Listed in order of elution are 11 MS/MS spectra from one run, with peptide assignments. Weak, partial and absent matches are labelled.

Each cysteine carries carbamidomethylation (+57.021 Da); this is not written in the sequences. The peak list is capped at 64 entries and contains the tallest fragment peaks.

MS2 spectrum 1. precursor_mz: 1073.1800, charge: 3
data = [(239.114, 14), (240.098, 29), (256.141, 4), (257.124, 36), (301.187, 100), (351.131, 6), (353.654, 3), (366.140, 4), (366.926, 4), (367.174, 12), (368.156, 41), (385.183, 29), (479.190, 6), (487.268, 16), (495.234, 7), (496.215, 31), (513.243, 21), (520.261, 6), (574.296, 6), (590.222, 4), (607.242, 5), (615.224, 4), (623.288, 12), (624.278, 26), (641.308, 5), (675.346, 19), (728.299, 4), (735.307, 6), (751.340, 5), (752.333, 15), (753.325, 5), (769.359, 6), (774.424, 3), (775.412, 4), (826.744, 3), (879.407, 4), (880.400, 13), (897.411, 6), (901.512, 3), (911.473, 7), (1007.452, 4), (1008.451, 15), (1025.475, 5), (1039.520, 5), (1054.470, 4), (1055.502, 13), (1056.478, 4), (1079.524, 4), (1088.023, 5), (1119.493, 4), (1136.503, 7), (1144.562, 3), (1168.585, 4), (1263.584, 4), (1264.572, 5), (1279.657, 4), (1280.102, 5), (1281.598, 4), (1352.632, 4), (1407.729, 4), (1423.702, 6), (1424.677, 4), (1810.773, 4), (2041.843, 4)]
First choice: QQQQQQQQQQQQQQQQQQHVTSWPGK selected as M+1
How sure: medium, 75%
Other possibilities: QQQQQQQQQQQQQQQQQ[Deamidated]QHVTSWPGK, very low, 5%
Deamidation and a 13C precursor both add about 1 Da.
Measured neutral mass: 3216.518 Da (M+1 peak)
Fragment matches (first sequence): 301.187 y3 +PGK, 487.268 y4 +W, 574.296 y5 +S, 675.346 y6 +T, 774.424 y7 +V, 911.473 y8 +H, 1039.520 y9 +Q, 520.261 y9++, 1423.702 y12 +QQQ, 1352.632 y22++, 257.124 b2 +QQ, 385.183 b3 +Q, 513.243 b4 +Q, 641.308 b5 +Q, 769.359 b6 +Q, 897.411 b7 +Q, 1025.475 b8 +Q, 1281.598 b10 +QQ, 1088.023 y18-NH3++, 1280.102 y21-NH3++, 239.114 b2-H2O, 240.098 b2-NH3, 367.174 b3-H2O, 368.156 b3-NH3, 495.234 b4-H2O, 496.215 b4-NH3, 623.288 b5-H2O, 624.278 b5-NH3, 751.340 b6-H2O, 752.333 b6-NH3, 879.407 b7-H2O, 880.400 b7-NH3, 1007.452 b8-H2O, 1008.451 b8-NH3, 1136.503 b9-NH3, 1263.584 b10-H2O, 1264.572 b10-NH3

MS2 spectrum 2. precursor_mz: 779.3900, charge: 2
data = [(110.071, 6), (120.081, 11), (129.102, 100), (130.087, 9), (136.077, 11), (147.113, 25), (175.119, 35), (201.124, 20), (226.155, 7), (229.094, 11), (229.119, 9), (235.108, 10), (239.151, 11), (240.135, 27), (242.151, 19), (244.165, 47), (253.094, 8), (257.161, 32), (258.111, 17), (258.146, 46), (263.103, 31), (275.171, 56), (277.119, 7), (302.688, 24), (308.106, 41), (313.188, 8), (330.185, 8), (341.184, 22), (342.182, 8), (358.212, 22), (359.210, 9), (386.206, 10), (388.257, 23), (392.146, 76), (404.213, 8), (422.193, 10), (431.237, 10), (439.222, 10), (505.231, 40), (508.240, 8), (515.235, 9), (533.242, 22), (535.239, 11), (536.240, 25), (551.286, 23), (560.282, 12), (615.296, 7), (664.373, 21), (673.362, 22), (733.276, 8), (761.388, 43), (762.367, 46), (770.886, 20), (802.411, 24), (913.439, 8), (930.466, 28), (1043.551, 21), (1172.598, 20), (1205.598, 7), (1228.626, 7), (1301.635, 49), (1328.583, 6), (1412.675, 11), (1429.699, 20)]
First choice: KQEELQQ[Deamidated]LEQQR
How sure: fairly high, 90%
Calculated monoisotopic mass: 1556.7794 Da
Species: Homo sapiens
Measured neutral mass: 1556.765 Da
Fragment matches: 175.119 y1 +R, 431.237 y3 +QQ, 560.282 y4 +E, 673.362 y5 +L, 802.411 y6 +Q[Deamidated], 930.466 y7 +Q, 1043.551 y8 +L, 1172.598 y9 +E, 1301.635 y10 +E, 1429.699 y11 +Q, 257.161 b2 +KQ, 386.206 b3 +E, 913.439 y7-NH3, 1412.675 y11-NH3, 239.151 b2-H2O, 240.135 b2-NH3, 358.212 a3, 770.886 prec-NH3++

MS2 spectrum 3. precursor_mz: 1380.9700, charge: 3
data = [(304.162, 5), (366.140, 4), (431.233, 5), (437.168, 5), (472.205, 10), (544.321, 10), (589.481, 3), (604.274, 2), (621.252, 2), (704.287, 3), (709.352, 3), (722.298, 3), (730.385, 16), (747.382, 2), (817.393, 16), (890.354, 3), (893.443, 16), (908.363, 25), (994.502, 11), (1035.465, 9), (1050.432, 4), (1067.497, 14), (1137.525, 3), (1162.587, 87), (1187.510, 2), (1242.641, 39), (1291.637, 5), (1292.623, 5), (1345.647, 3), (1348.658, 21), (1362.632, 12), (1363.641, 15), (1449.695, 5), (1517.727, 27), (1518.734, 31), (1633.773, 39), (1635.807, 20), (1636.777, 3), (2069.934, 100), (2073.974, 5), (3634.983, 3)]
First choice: [Carbamyl]-GCLDEETSRALSAPRADAKAYSDPSTGEPATYGELQQR
How sure: fairly high, 90%
Calculated monoisotopic mass: 4139.9090 Da
Species: Homo sapiens
Measured neutral mass: 4139.888 Da
Fragment matches: 431.233 y3 +QQR, 544.321 y4 +L, 730.385 y6 +GE, 893.443 y7 +Y, 994.502 y8 +T, 1162.587 y10 +PA, 1291.637 y11 +E, 1348.658 y12 +G, 1449.695 y13 +T, 1633.773 y15 +PS, 817.393 y15++, 2069.934 y19, 1035.465 y19++, 1518.734 y14-H2O, 1345.647 y25-H2O++, 437.168 int. AYSD, 472.205 int. PSTGE

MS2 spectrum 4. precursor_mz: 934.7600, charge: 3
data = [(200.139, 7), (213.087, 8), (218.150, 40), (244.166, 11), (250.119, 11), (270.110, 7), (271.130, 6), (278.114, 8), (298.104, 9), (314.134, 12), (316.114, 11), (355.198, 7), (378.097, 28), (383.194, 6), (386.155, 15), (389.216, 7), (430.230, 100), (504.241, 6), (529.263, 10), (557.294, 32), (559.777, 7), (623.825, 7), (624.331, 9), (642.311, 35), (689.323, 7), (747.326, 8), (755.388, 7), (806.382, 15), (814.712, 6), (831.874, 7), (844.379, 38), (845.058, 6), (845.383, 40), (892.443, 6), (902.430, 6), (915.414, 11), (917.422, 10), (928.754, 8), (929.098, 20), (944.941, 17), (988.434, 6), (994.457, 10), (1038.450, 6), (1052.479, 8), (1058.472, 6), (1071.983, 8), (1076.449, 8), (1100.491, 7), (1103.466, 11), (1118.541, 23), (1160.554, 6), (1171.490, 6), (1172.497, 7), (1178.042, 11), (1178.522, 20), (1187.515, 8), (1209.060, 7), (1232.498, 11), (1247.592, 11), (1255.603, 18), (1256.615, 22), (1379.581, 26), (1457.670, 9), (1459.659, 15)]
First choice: [Acetyl]-IDDPTDSKPEDWDKPEHIPDPDAK
How sure: fairly high, 90%
Calculated monoisotopic mass: 2801.2668 Da
Species: Homo sapiens
Measured neutral mass: 2801.258 Da
Fragment matches: 218.150 y2 +AK, 430.230 y4 +PD, 642.311 y6 +PD, 755.388 y7 +I, 892.443 y8 +H, 1118.541 y10 +PE, 559.777 y10++, 623.825 y11++ +K, 944.941 y16++, 1160.554 y20++, 1209.060 y21++ +P, 806.382 y21+++, 271.130 b2 +[Acetyl]-ID, 386.155 b3 +D, 200.139 y2-H2O, 1071.983 b18-H2O++, 1178.522 b20-NH3++, 928.754 prec-H2O+++, 929.098 prec-NH3+++, 314.134 int. DPT, 355.198 int. KPE, 529.263 int. PTDSK, 689.323 int. PEHIPD, 624.331 y11++ isotope

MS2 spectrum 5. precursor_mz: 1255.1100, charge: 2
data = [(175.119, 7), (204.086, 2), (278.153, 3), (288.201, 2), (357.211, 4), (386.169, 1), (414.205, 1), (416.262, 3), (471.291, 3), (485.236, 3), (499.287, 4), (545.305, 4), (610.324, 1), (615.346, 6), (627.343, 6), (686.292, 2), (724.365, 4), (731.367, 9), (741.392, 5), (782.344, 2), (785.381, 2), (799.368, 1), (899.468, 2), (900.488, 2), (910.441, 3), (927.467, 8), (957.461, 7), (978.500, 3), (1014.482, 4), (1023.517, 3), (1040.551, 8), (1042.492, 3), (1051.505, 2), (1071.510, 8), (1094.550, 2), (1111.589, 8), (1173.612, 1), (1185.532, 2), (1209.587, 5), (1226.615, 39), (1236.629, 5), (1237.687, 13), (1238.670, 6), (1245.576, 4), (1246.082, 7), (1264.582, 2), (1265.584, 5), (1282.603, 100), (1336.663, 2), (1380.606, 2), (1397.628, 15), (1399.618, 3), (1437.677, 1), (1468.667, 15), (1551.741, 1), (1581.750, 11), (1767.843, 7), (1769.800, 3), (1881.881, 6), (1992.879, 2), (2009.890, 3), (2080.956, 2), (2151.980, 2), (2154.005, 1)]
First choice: KIDAAQNWLADPNGGPEGEEQIR selected as M+1
How sure: fairly high, 90%
Calculated monoisotopic mass: 2507.2041 Da
Species: Homo sapiens
Measured neutral mass: 2508.205 Da (M+1 peak)
Fragment matches: 175.119 y1 +R, 288.201 y2 +I, 416.262 y3 +Q, 545.305 y4 +E, 731.367 y6 +GE, 957.461 y8 +PE, 1014.482 y9 +G, 1071.510 y10 +G, 1185.532 y11 +N, 1282.603 y12 +P, 1397.628 y13 +D, 1468.667 y14 +A, 1581.750 y15 +L, 1767.843 y16 +W, 1881.881 y17 +N, 2080.956 y19 +AQ, 2151.980 y20 +A, 357.211 b3 +KID, 499.287 b5 +AA, 627.343 b6 +Q, 741.392 b7 +N, 927.467 b8 +W, 1040.551 b9 +L, 1111.589 b10 +A, 1226.615 b11 +D, 1551.741 b15, 1264.582 y12-H2O, 1265.584 y12-NH3, 1380.606 y13-NH3, 1992.879 y18-NH3, 610.324 b6-NH3, 724.365 b7-NH3, 910.441 b8-NH3, 1023.517 b9-NH3, 1094.550 b10-NH3, 1209.587 b11-NH3, 471.291 a5, 899.468 a8, 1246.082 prec-NH3++, 386.169 int. DAAQ

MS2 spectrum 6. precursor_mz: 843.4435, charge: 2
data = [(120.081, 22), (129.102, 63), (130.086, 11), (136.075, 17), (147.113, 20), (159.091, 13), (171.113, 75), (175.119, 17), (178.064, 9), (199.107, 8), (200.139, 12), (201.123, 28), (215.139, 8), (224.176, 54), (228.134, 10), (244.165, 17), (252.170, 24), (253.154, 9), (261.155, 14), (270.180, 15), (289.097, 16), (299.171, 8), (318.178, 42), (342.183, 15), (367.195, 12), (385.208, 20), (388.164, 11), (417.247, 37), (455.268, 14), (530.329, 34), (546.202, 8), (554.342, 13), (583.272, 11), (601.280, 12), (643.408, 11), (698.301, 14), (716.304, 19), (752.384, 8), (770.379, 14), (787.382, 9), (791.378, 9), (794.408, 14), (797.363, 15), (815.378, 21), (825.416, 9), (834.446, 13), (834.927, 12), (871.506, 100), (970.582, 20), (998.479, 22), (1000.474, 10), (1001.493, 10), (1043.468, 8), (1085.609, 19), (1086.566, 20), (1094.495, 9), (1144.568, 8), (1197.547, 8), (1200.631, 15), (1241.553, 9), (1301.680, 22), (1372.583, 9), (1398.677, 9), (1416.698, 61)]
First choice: [Acetyl]-VKDTDDVPMILVGNK
How sure: high, 99%
Calculated monoisotopic mass: 1684.8706 Da
Measured neutral mass: 1684.872 Da
Fragment matches: 147.113 y1 +K, 261.155 y2 +N, 318.178 y3 +G, 417.247 y4 +V, 530.329 y5 +L, 643.408 y6 +I, 871.506 y8 +PM, 970.582 y9 +V, 1085.609 y10 +D, 1200.631 y11 +D, 1301.680 y12 +T, 1416.698 y13 +D, 270.180 b2 +[Acetyl]-VK, 385.208 b3 +D, 601.280 b5 +TD, 716.304 b6 +D, 815.378 b7 +V, 1043.468 b9 +PM, 770.379 b14++, 129.102 y1-H2O, 130.086 y1-NH3, 1398.677 y13-H2O, 252.170 b2-H2O, 253.154 b2-NH3, 367.195 b3-H2O, 583.272 b5-H2O, 698.301 b6-H2O, 797.363 b7-H2O, 787.382 a7, 834.446 prec-H2O++, 834.927 prec-NH3++, 342.183 int. PMI, 455.268 int. PMIL

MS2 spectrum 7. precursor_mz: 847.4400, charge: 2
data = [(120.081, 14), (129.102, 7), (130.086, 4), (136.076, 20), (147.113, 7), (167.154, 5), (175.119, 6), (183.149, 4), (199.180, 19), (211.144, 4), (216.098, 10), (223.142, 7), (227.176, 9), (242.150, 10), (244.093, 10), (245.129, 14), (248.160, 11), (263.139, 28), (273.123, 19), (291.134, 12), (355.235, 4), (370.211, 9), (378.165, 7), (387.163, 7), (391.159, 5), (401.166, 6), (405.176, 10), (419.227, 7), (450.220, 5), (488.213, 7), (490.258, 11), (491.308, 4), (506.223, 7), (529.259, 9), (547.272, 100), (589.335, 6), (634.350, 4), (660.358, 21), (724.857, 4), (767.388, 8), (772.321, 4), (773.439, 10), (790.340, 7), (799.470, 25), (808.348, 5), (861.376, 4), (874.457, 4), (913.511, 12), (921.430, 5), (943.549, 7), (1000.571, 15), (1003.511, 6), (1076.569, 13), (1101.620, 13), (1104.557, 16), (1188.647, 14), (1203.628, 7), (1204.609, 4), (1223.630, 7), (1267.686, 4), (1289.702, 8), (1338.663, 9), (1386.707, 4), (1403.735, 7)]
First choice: [Acetyl]-TFNTSTGGLLLPSDTK
How sure: high, 99%
Calculated monoisotopic mass: 1692.8570 Da
Species: Homo sapiens
Measured neutral mass: 1692.865 Da
Fragment matches: 147.113 y1 +K, 248.160 y2 +T, 450.220 y4 +SD, 547.272 y5 +P, 660.358 y6 +L, 773.439 y7 +L, 943.549 y9 +GL, 1000.571 y10 +G, 1101.620 y11 +T, 1188.647 y12 +S, 1289.702 y13 +T, 1403.735 y14 +N, 291.134 b2 +[Acetyl]-TF, 405.176 b3 +N, 506.223 b4 +T, 808.348 b8, 921.430 b9 +L, 129.102 y1-H2O, 130.086 y1-NH3, 529.259 y5-H2O, 1386.707 y14-NH3, 767.388 y15-NH3++, 273.123 b2-H2O, 387.163 b3-H2O, 488.213 b4-H2O, 790.340 b8-H2O, 263.139 a2, 183.149 int. LP-CO, 199.180 int. LL-CO, 211.144 int. LP, 216.098 int. NT, 227.176 int. LL, 401.166 int. PSDT, 120.081 imm. F

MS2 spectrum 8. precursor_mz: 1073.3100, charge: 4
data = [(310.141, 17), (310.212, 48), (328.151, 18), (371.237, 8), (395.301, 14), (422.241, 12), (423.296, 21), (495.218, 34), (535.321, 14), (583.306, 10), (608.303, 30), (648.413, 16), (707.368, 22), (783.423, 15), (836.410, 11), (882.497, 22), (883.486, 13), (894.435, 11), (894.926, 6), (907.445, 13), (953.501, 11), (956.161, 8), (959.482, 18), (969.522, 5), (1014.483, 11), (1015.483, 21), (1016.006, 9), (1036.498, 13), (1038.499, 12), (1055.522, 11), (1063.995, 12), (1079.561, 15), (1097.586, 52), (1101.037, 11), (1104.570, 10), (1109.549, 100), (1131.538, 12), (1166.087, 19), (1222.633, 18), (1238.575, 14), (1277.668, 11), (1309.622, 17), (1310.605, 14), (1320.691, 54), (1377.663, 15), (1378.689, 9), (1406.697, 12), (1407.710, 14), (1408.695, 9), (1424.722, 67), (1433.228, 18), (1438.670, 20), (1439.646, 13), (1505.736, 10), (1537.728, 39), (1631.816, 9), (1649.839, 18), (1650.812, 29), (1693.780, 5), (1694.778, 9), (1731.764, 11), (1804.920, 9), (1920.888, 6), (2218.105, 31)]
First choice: KEPEVTVVSQPTEPQPVLIPSININSDSGENKEEIGSLSK selected as M+1
How sure: fairly high, 90%
Calculated monoisotopic mass: 4288.1962 Da
Species: Homo sapiens
Measured neutral mass: 4289.211 Da (M+1 peak)
Fragment matches: 1104.570 y10, 1377.663 y13 +SGE, 1693.780 y16 +NSD, 1920.888 y18 +NI, 2218.105 y21 +PSI, 1109.549 y21++, 1166.087 y22++ +I, 1222.633 y23++ +L, 1320.691 y25++ +PV, 1433.228 y27++ +PQ, 583.306 b5, 783.423 b7 +TV, 882.497 b8 +V, 969.522 b9 +S, 1097.586 b10 +Q, 1424.722 b13 +PTE, 1649.839 b15 +PQ, 608.303 y11-H2O++, 894.926 y17-H2O++, 1101.037 y21-NH3++, 1079.561 b10-H2O, 1277.668 b12-H2O, 1406.697 b13-H2O, 1407.710 b13-NH3, 1631.816 b15-H2O, 310.141 int. PTE-H2O, 310.212 int. PVL, 328.151 int. PTE, 422.241 int. PQPV, 423.296 int. PVLI, 535.321 int. PQPVL, 1694.778 y16 isotope

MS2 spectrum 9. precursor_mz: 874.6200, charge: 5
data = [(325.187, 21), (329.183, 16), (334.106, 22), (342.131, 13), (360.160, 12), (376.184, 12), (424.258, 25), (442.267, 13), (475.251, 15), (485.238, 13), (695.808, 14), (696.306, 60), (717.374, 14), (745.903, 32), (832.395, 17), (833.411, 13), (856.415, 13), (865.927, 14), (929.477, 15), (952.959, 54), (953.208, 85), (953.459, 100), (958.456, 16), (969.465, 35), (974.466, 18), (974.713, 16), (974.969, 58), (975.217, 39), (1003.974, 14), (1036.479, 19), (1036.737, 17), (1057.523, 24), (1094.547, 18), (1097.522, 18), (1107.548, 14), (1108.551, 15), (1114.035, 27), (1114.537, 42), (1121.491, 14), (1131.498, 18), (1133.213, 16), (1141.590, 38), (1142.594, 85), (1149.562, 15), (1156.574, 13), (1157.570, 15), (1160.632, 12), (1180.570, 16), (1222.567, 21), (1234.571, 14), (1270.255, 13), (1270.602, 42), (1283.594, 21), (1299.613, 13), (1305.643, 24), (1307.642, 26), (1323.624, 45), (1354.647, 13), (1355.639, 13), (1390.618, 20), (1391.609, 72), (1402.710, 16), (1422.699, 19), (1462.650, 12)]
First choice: ILMDSPEDADLFHSEEIKAPEKEEFLAWQHDLEVNDK selected as M+1
How sure: fairly high, 90%
Calculated monoisotopic mass: 4367.0580 Da
Species: Homo sapiens
Measured neutral mass: 4368.064 Da (M+1 peak)
Fragment matches: 376.184 y3 +NDK, 475.251 y4 +V, 717.374 y6 +LE, 832.395 y7 +D, 969.465 y8 +H, 485.238 y8++, 1097.522 y9 +Q, 1283.594 y10 +W, 1354.647 y11 +A, 1114.035 y18++, 1149.562 y19++ +A, 1094.547 y27+++, 1156.574 y29+++ +AD, 1270.255 y32+++ +PED, 1114.537 y18++ isotope, 1355.639 y11 isotope

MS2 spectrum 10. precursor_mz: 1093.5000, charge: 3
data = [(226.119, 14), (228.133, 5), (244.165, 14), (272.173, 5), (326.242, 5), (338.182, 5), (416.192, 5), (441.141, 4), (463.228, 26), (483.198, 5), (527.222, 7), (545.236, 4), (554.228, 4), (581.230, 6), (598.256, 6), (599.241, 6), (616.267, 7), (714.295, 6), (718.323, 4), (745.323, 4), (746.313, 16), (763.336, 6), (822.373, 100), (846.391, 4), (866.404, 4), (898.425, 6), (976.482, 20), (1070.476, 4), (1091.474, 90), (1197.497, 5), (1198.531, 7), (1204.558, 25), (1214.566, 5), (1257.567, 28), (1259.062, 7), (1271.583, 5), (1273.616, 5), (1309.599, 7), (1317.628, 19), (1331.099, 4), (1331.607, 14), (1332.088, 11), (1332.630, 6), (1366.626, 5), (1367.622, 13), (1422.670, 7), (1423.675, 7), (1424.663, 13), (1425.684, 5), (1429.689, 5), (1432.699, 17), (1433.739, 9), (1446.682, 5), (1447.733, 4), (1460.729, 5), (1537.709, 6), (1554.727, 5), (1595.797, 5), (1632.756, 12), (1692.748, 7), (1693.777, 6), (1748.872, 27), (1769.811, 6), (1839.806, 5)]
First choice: SNTGGQAFPQCVFDHWQ[Deamidated]ILPGDPFDNSSR
How sure: fairly high, 85%
Calculated monoisotopic mass: 3277.4523 Da
Species: Homo sapiens
Measured neutral mass: 3277.478 Da
Fragment matches: 463.228 y4, 822.373 y7 +PFD, 1091.474 y10 +PGD, 1204.558 y11 +L, 1317.628 y12 +I, 1446.682 y13 +Q[Deamidated], 1632.756 y14 +W, 1769.811 y15 +H, 1332.088 y22++, 1367.622 y23++ +A, 545.236 b6, 616.267 b7 +A, 763.336 b8 +F, 527.222 b6-H2O, 598.256 b7-H2O, 599.241 b7-NH3, 745.323 b8-H2O, 746.313 b8-NH3, 226.119 int. PQ

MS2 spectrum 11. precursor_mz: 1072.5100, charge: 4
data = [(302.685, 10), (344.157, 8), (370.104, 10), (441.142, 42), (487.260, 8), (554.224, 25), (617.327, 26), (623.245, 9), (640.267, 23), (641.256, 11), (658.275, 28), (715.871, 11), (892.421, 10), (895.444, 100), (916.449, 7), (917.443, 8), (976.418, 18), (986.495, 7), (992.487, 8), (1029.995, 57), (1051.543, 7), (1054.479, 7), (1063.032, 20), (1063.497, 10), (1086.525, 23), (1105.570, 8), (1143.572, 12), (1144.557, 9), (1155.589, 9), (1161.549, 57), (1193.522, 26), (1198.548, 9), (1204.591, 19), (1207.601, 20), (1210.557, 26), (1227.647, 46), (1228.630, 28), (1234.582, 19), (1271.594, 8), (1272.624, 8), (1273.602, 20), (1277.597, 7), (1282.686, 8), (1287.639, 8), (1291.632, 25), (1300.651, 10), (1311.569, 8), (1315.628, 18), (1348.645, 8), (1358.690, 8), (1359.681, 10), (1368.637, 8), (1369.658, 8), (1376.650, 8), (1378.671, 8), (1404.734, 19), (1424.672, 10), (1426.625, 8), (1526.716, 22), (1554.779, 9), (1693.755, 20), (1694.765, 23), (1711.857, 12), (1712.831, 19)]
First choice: [Acetyl]-SNTGGQAFPQCVFDHWQILPGDPFDNSSRPSQVVAETR
How sure: low, 60%
Measured neutral mass: 4286.011 Da
Fragment matches: 715.871 y13++, 895.444 y16++ +PFD, 1029.995 y19++ +PGD, 1086.525 y20++ +L, 1161.549 y30+++, 1210.557 y31+++ +F, 1348.645 y36+++, 658.275 b7, 1291.632 y23-NH3++, 1359.681 y24-H2O++, 640.267 b7-H2O, 641.256 b7-NH3, 344.157 int. TGGQ

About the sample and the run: Sampled organism(s): Homo sapiens. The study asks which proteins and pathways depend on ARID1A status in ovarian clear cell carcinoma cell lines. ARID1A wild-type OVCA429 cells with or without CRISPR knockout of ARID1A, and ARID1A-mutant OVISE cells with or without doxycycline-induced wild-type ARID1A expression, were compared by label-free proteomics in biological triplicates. Sample details: strain: OVISE; material: cultured cells; genotype: ARID1A mutant with tet-inducible wild-type ARID1A; treatment: doxycycline (ARID1A induction); dose: 1 µg/ml; time: 96 h; medium: RPMI 1640 with 10% fetal calf serum. The enzyme used for digestion was trypsin. Note that fragmentation was by HCD.